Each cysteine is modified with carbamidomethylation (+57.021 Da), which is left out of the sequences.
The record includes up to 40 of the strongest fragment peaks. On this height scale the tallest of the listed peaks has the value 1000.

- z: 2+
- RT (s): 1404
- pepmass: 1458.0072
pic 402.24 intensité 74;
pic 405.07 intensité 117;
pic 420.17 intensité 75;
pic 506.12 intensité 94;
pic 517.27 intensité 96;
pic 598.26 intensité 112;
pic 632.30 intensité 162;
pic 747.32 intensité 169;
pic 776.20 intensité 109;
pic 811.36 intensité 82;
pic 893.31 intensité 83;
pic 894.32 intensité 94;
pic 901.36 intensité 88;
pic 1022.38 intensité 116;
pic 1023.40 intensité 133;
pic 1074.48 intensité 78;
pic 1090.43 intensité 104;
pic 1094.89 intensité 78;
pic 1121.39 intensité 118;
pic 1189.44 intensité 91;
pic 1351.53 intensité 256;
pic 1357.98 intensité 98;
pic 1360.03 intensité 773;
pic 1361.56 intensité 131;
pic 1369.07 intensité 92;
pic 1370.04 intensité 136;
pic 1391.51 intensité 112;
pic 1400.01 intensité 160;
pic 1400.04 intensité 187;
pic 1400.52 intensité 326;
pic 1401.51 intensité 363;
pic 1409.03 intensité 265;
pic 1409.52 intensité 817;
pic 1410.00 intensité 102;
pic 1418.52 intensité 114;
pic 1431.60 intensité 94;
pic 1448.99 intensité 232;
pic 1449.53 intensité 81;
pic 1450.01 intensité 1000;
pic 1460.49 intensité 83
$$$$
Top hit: EAAAES(+79.97)DRELNEDDS(+79.97)TDCDDDVQR (prob. 0.50); else EAAAES(+79.97)DRELNEDDST(+79.97)DCDDDVQR (prob. 0.30); else EAAAESDRELNEDDS(+79.97)T(+79.97)DCDDDVQR (prob. 0.10)
The fragments leave the site open.
Source protein: E3 ubiquitin-protein ligase RNF139 (RNF139, Q8WU17)
Neutral mass: 2914.000 Da
Fragment ions for the leading candidate:
* 402.24 = y3 +VQR
* 517.27 = y4 +D
* 632.30 = y5 +D
* 747.32 = y6 +D
* 1022.38 = y8 +DC
* 1357.98 = y22^2
* 1409.03 = precursor-H3PO4^2
* 1448.99 = precursor-H2O^2
* 1409.52 = precursor-H3PO4^2 13C

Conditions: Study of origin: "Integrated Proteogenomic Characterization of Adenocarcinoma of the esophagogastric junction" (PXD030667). The specimen is from Homo sapiens. Digestion was done with trypsin. The spectra were recorded on autoflex.